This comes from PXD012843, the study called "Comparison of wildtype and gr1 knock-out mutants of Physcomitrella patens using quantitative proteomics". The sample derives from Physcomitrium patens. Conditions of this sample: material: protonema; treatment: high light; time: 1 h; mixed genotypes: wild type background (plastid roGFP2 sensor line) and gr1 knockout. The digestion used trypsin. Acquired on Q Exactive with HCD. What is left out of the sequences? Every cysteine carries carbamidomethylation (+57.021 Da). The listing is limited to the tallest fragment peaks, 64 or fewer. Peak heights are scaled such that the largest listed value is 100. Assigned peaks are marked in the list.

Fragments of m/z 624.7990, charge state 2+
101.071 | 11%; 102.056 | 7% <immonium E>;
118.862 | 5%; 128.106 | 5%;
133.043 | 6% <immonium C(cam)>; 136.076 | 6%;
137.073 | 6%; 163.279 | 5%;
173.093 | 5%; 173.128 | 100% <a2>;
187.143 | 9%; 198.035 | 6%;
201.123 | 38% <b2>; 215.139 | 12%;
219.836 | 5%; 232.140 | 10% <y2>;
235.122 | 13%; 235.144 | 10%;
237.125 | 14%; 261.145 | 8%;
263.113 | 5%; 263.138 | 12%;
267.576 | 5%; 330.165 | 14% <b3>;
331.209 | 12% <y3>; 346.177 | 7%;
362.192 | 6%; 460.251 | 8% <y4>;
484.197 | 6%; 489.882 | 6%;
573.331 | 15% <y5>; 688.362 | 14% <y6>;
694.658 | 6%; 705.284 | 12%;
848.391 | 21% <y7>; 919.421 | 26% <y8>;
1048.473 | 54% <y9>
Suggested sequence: TVEACDLEVGR (prob. 99%)
Calculated monoisotopic mass: 1247.5816 Da
Cleavages seen: 8 of 10
Measured neutral mass: 1247.583 Da